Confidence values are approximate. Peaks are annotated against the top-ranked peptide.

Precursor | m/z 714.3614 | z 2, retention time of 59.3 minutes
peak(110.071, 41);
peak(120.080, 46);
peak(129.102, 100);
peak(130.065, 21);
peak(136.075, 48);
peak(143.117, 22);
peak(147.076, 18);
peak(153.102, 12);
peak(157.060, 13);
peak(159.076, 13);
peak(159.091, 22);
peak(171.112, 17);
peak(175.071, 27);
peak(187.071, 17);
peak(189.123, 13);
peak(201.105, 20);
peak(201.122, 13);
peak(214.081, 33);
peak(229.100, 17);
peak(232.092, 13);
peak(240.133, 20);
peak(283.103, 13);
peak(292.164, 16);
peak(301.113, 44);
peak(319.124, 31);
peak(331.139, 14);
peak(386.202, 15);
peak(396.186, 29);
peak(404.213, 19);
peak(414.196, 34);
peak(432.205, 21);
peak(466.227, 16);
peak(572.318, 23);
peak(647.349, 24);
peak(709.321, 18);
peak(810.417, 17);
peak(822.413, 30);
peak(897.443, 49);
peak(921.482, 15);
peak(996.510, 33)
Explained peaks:
136.075 → Y immonium
147.076 → a2
157.060 → b2-H2O
159.091 → W immonium
171.112 → y2-H2O
175.071 → b2
189.123 → y2
201.122 → int SL
214.081 → b3-H2O
232.092 → b3
292.164 → int YK
301.113 → b4-H2O
319.124 → b4
331.139 → int SWG
404.213 → a5
414.196 → b5-H2O
432.205 → b5
466.227 → int SYKS
647.349 → y6
810.417 → y7
897.443 → y8
Top candidate: SSGSLVSYKSWGIG (99%)
PTMs: none; Formula: C64H98N16O21; Precursor mass error: -0.7 ppm; Bonds covered: 8 of 13; Protein: Lithostathine-1-alpha (REG1A, P05451)

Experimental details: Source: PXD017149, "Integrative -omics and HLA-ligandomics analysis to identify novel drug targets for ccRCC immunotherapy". The sample derives from Homo sapiens. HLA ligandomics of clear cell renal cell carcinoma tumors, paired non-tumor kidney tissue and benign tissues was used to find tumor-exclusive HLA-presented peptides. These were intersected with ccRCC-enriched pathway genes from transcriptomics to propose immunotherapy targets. Experimental condition: material: tumor tissue; clinical group: clear cell renal cell carcinoma; extract: HLA class II peptides (Tü39 and L243 immunoprecipitation). The peptides were analyzed without enzymatic digestion. Measured on LTQ Orbitrap (HCD).